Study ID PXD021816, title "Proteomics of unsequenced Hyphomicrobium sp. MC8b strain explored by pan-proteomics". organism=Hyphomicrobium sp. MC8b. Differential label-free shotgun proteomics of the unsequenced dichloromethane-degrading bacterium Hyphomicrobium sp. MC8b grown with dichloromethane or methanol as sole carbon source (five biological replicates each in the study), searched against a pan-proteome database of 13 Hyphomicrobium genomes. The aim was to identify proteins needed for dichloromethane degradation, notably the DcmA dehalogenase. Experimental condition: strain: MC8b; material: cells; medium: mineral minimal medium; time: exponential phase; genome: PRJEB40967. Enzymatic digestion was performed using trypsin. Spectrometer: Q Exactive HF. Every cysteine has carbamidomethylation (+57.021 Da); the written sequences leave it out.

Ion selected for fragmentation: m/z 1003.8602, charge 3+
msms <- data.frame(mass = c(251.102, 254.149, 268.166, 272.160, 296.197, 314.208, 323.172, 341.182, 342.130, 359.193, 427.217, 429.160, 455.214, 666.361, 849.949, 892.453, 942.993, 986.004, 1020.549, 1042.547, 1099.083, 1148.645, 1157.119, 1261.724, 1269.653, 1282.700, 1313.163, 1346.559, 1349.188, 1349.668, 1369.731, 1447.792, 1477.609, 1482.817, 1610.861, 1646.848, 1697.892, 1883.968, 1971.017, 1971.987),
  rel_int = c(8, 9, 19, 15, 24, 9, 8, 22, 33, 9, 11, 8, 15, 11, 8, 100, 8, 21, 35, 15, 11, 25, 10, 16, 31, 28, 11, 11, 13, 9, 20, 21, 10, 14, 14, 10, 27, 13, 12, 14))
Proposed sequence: ISIASPEDILSWSYGEIKKPETINYR (0.99)
PTMs: none
Elemental formula: C137H213N33O43
Calculated monoisotopic mass: 3008.5495 Da
Matched intensity: 69%
Backbone bonds with an ion: 15 of 25
Order taken from the database: I1-I3, P6-D8, G15-E16, P20-E21, T22-R26
Labelled peaks:
mz,ion
251.102,int SY
254.149,int SIA-H2O
272.160,int SIA
296.197,b3-H2O
314.208,b3
342.130,int PED
359.193,int SIAS
429.160,int SPED
455.214,int PEDI
666.361,y5
892.453,y7
986.004,y16 2+
1020.549,y8
1042.547,y17 2+
1099.083,y18 2+
1148.645,y9
1261.724,y10
1269.653,y21 2+
1313.163,y22 2+
1447.792,y12
1610.861,y13
1697.892,y14
1883.968,y15
1971.017,y16